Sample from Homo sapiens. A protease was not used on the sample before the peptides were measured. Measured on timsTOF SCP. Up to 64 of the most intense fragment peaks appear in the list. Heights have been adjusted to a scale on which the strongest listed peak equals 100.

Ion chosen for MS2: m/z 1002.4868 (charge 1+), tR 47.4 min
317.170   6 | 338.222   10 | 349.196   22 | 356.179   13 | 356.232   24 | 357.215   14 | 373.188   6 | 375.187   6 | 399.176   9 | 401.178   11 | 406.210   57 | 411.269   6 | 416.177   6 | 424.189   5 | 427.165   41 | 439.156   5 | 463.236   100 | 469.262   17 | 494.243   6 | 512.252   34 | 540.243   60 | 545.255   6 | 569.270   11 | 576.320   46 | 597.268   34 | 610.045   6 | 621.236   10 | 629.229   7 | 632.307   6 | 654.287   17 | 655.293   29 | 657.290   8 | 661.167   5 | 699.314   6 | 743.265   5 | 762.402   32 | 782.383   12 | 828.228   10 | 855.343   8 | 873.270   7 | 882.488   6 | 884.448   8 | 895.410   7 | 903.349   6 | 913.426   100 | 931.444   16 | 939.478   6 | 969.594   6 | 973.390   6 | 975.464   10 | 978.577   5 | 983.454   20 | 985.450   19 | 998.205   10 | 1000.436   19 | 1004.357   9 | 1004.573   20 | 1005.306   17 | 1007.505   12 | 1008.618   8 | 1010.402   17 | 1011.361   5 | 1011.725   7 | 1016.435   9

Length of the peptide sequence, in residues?
A total of 9 residues.

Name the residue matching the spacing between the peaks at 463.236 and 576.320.
The step is 113.084; leucine or isoleucine (L/I) has residue mass 113.084 and matches it.

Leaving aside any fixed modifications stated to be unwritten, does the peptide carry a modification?
Yes, as follows: cyclisation to pyroglutamate on the N-terminus.

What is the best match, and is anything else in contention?
[Gln->pyro-Glu]-QEWIGGKMA
Conf.: 99%

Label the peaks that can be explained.
* 317.170 = GKM internal
* 349.196 = y3
* 356.232 = IGGK internal
* 399.176 = a3
* 406.210 = y4
* 427.165 = b3
* 463.236 = y5
* 512.252 = a4
* 540.243 = b4
* 569.270 = a5
* 576.320 = y6
* 597.268 = b5
* 654.287 = b6
* 762.402 = y7
* 782.383 = b7
* 895.410 = b8-H2O
* 913.426 = b8
* 985.450 = precursor-NH3

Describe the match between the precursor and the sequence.
theoretical_mz=1002.4713; error=+15.4 ppm.

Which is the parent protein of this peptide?
Probable helicase with zinc finger domain (HELZ, P42694), residues 330 to 338.